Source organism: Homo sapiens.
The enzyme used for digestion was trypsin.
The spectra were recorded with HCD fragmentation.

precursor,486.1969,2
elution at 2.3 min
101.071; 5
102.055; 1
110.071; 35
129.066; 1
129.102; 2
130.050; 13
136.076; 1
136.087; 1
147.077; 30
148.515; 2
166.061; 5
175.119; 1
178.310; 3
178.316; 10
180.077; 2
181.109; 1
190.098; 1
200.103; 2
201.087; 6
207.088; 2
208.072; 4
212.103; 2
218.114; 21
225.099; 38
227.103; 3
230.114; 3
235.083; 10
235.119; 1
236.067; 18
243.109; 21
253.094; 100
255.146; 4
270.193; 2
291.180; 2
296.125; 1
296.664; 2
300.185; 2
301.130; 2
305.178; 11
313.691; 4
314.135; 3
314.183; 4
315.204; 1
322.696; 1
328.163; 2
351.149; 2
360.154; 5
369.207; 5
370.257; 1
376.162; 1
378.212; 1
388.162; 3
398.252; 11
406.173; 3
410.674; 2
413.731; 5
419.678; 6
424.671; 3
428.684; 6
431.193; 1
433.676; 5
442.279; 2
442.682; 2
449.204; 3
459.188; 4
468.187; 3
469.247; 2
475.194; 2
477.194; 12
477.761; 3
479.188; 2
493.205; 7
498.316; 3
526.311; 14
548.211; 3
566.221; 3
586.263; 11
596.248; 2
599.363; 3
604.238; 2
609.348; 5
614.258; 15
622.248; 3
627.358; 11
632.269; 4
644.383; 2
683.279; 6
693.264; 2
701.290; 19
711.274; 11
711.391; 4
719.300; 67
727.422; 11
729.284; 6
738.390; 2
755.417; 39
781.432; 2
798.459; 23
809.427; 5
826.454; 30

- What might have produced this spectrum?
  DHPESYHS (confident, 99%)

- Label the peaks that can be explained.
  243.109 = y(2) | 406.173 = y(3) | 493.205 = y(4) | 622.248 = y(5) | 719.300 = y(6) | 360.154 = y(6)^2 | 428.684 = y(7)^2 | 253.094 = b(2) | 479.188 = b(4) | 566.221 = b(5) | 729.284 = b(6) | 433.676 = b(7)^2 | 388.162 = y(3)-H2O | 475.194 = y(4)-H2O | 604.238 = y(5)-H2O | 701.290 = y(6)-H2O | 351.149 = y(6)-H2O^2 | 419.678 = y(7)-H2O^2 | 235.083 = b(2)-H2O | 548.211 = b(5)-H2O | 711.274 = b(6)-H2O | 424.671 = b(7)-H2O^2 | 225.099 = a(2) | 477.194 = prec-H2O^2 | 227.103 = internal-PE | 235.119 = internal-HP | 296.125 = internal-PES-H2O | 301.130 = internal-YH | 314.135 = internal-PES | 614.258 = internal-PESYH | 102.055 = immonium E | 110.071 = immonium H | 136.076 = immonium Y